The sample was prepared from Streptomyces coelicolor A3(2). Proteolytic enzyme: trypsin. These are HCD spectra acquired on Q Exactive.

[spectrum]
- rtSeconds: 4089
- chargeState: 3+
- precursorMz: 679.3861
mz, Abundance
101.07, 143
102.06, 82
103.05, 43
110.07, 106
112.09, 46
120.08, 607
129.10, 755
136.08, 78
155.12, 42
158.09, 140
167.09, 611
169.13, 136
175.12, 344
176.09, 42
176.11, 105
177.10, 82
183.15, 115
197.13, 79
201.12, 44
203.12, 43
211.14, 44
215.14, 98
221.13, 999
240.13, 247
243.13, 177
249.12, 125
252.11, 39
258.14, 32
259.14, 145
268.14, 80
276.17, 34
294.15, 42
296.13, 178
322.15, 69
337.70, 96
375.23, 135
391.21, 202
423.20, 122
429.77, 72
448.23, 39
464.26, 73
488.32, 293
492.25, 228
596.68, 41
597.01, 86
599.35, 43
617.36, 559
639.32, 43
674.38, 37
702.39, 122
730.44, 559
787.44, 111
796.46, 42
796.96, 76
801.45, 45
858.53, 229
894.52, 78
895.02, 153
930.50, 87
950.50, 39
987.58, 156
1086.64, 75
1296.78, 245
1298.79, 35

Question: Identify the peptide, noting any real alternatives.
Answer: TFPVH[Carbamidomethyl]TPIVEKIELVTR 0.90

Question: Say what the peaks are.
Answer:
imm E: 102.06
imm H: 110.07
imm R-NH3: 112.09
imm F: 120.08
y1-NH3: 158.09
internal PV-CO: 169.13
y1: 175.12
internal PI-CO: 183.15
internal PV: 197.13
internal VT: 201.12
internal PI: 211.14
internal IE-CO: 215.14
a2: 221.13
internal EK-H2O: 240.13
internal IE: 243.13
b2: 249.12
internal EK: 258.14
y2-NH3: 259.14
internal H[Carbamidomethyl]T-CO: 268.14
y2: 276.17
internal VH[Carbamidomethyl]: 294.15
internal H[Carbamidomethyl]T: 296.13
y3: 375.23
internal PVH[Carbamidomethyl]: 391.21
y7++: 429.77
y4: 488.32
internal PVH[Carbamidomethyl]T: 492.25
y15+++: 596.68
y15+++ M+1: 597.01
y5-H2O: 599.35
y5: 617.36
b5: 639.32
internal PVH[Carbamidomethyl]TPI: 702.39
y6: 730.44
y13++: 796.46
y13++ M+1: 796.96
y7: 858.53
y15++: 894.52
y15++ M+1: 895.02
b8: 950.50
y8: 987.58
y9: 1086.64
y11: 1296.78